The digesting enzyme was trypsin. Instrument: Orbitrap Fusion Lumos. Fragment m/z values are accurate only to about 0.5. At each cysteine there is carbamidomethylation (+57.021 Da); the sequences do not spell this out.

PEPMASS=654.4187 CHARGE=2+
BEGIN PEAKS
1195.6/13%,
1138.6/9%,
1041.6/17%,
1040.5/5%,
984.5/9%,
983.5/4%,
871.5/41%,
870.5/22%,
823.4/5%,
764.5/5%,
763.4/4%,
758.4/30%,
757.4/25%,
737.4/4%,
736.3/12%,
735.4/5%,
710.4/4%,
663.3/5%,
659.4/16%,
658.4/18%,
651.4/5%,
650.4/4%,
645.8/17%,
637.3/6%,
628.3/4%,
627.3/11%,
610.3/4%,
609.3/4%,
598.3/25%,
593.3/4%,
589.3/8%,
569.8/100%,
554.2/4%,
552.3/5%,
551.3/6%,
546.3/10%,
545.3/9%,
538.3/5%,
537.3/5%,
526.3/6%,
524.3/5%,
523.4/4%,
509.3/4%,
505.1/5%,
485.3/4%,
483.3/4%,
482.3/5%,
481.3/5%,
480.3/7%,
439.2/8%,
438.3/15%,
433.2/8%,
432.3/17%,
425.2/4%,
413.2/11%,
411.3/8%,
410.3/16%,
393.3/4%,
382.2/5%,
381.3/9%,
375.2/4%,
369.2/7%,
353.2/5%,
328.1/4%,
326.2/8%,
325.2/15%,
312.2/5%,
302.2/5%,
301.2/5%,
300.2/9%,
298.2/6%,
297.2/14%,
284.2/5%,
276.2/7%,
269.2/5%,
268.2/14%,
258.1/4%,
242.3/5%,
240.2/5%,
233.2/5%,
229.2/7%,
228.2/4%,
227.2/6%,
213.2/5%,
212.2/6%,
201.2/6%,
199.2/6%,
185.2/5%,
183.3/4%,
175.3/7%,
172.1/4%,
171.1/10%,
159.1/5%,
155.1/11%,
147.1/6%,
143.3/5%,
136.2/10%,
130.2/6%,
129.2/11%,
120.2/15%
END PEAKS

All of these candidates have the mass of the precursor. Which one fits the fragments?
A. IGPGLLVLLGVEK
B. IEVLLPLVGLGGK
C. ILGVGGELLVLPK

Pick A, IGPGLLVLLGVEK. Match counts for b and y ions: 19 for A, 2 for B and 5 for C.

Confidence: 99%
Interpreted peaks:
147.1: y1
171.1: b2
240.2: a3
258.1: y2-H2O
268.2: b3
276.2: y2
297.2: a4
325.2: b4
375.2: y3
410.3: a5
432.3: y4
438.3: b5
523.4: a6
545.3: y5
551.3: b6
569.8: y11 2+
598.3: y12 2+
650.4: b7
658.4: y6
757.4: y7
870.5: y8